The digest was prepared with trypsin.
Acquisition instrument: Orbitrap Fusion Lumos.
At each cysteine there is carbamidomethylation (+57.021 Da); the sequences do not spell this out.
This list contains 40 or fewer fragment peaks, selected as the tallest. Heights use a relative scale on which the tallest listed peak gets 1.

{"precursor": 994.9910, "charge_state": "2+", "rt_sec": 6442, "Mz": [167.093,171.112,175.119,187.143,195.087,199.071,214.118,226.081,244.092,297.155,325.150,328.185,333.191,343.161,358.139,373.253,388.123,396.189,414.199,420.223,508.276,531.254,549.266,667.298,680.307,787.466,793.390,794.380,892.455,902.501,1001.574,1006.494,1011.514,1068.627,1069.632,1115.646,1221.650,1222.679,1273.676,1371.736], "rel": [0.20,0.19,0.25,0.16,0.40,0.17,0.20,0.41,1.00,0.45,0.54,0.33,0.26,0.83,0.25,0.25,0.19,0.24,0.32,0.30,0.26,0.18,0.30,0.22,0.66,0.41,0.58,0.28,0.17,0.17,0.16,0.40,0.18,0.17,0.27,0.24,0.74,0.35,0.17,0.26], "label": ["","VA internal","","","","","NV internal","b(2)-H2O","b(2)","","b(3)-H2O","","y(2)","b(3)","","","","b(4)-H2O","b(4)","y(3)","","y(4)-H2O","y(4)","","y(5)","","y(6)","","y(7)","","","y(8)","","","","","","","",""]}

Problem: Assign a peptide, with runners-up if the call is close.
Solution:
- ENVAVNNEINVLMESWK (secure, 99%)

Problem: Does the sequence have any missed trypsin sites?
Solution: Zero missed sites.